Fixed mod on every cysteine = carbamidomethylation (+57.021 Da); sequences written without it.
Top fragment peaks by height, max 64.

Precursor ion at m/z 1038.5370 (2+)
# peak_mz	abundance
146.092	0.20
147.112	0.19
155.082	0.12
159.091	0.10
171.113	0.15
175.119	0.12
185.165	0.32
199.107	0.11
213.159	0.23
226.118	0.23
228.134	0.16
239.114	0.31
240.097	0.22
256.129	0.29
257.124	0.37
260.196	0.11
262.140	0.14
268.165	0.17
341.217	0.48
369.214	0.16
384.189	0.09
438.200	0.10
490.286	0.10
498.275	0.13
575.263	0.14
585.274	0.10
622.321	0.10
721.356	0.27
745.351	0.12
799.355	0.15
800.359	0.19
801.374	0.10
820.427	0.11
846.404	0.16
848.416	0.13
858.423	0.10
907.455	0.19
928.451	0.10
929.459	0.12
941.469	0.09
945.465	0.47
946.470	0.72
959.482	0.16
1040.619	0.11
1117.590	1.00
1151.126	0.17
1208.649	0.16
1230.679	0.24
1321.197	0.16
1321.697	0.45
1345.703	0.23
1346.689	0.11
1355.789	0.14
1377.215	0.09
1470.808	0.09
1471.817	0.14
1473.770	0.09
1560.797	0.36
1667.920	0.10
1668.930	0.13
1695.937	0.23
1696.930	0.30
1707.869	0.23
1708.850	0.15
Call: TPGLFSQDLPLSVCATELK, 0.99
Molecular formula: C92H150N22O30S
Calculated monoisotopic mass: 2075.0609 Da
Share of listed intensity explained: 41%
Bond coverage: 14 of 18
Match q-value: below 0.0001
Protein match: m7GpppN-mRNA hydrolase NUDT17 (Nudt17, Q9CWD3)
Observed mass: 2075.059 Da
Order not shown by the fragments: T1-P2, P10-L11, C14-A15, T16-E17
Peak assignments: 1117.59 (y10), 341.22 (a4), 1560.80 (y14), 256.13 (b3), 721.36 (y6), 1230.68 (y11), 1345.70 (y12), 1707.87 (y15), 907.46 (y8), 147.11 (y1), 268.17 (internal-PGL), 959.48 (b9), 846.40 (b8), 369.21 (b4), 228.13 (a3), 171.11 (a2), 498.28 (b5-H2O), 820.43 (y7), 260.20 (y2), 199.11 (b2), 490.29 (y4), 1473.77 (y13), 941.47 (b9-H2O)

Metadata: Sample organism: Mus musculus. Sample details: genotype: wild type. The proteins were cleaved with trypsin. Acquired on Q Exactive Plus with HCD.